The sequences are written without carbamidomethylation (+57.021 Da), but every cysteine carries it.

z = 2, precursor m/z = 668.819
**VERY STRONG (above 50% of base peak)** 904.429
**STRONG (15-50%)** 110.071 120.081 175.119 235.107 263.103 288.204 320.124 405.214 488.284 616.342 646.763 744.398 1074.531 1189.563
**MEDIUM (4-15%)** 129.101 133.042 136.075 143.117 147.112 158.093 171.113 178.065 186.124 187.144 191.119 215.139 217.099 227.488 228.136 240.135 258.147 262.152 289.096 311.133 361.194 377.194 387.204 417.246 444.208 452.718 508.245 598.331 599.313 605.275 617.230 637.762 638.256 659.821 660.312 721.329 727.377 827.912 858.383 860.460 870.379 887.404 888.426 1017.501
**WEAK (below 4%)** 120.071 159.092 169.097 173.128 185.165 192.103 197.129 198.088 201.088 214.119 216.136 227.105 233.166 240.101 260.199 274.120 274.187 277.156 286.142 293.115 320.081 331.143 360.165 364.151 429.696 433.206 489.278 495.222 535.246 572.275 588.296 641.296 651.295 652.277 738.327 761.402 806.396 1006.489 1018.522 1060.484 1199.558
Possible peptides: {"FDGLCQQAELR": 0.99}
Modified residues: only the fixed ones | Calculated mass: 1335.6241 Da | Bonds covered: 10 of 10 | Source protein: Periplakin (PPL, F1N2K8) | Protein positions: 823-833 | Species: Bos taurus | Stretches of unproven order: none
Ion assignments: {"imm F": 120.081, "imm C(cam)": 133.042, "internal GL-CO": 143.117, "y1-NH3": 158.093, "internal GL": 171.113, "y1": 175.119, "internal AE": 201.088, "a2": 235.107, "b2": 263.103, "internal LC": 274.120, "internal DGL": 286.142, "y2": 288.204, "internal CQ": 289.096, "b3": 320.124, "internal GLC": 331.143, "a4": 405.214, "y3": 417.246, "b4": 433.206, "y7-NH3^2": 444.208, "y7^2": 452.718, "y4": 488.284, "y5-H2O": 598.331, "y5-NH3": 599.313, "y5": 616.342, "parent-NH3^2": 660.312, "y6-NH3": 727.377, "y6": 744.398, "y7-NH3": 887.404, "y7": 904.429, "y9": 1074.531, "y10": 1189.563}

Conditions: The sample material stems from Bos taurus. The study follows how the rumen epithelium of dairy calves changes in protein make-up from birth to after weaning. Male Holstein calves were sampled at day 0, 30, 60 and 90 of age, five per age. Their rumen epithelium was profiled by label-free shotgun proteomics. The sample: strain: Holstein; material: rumen epithelium. Enzyme: trypsin. Instrument: Q Exactive HF; fragmentation: HCD.